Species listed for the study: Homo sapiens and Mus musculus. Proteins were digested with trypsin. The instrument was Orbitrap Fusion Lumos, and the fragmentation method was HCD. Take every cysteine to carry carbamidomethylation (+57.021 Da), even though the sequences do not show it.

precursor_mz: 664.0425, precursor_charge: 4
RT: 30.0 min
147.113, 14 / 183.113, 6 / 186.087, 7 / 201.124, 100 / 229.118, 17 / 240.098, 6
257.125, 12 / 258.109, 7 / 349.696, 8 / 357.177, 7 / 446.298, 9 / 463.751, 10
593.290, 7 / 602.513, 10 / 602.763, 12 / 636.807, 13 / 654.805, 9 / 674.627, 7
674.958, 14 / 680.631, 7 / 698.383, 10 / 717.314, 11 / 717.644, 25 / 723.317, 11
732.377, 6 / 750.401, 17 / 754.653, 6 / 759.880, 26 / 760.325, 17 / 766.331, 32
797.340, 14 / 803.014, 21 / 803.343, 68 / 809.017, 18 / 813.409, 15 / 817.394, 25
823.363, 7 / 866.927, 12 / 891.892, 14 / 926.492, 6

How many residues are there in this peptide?
The peptide has 23 residues.

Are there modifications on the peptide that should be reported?
No reportable modification.

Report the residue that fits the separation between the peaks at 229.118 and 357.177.
With a residue mass of 128.059, glutamine (Q) matches the gap of 128.059.

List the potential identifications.
DLQEQQEHEEDSGSDLDHDLSVK (99%)

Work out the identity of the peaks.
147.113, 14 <y1> / 183.113, 6 <unassigned> / 186.087, 7 <unassigned> / 201.124, 100 <a2> / 229.118, 17 <b2> / 240.098, 6 <int. QE-H2O>
257.125, 12 <int. QQ> / 258.109, 7 <int. QE> / 349.696, 8 <y6++> / 357.177, 7 <b3> / 446.298, 9 <y4> / 463.751, 10 <y8++>
593.290, 7 <y11++> / 602.513, 10 <unassigned> / 602.763, 12 <unassigned> / 636.807, 13 <y12++> / 654.805, 9 <unassigned> / 674.627, 7 <unassigned>
674.958, 14 <unassigned> / 680.631, 7 <y18+++> / 698.383, 10 <y6> / 717.314, 11 <unassigned> / 717.644, 25 <unassigned> / 723.317, 11 <y19+++>
732.377, 6 <unassigned> / 750.401, 17 <unassigned> / 754.653, 6 <unassigned> / 759.880, 26 <unassigned> / 760.325, 17 <unassigned> / 766.331, 32 <y20+++>
797.340, 14 <unassigned> / 803.014, 21 <unassigned> / 803.343, 68 <unassigned> / 809.017, 18 <y21+++> / 813.409, 15 <y7> / 817.394, 25 <unassigned>
823.363, 7 <y15++> / 866.927, 12 <unassigned> / 891.892, 14 <y16++> / 926.492, 6 <y8>

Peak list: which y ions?
y1, y4, y6, y7, y8, y11, y12, y15, y16, y18, y19, y20 and y21.

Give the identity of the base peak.
m/z 201.124 is identified as a2, representing the first 2 residues (DL), charge 1+, minus CO.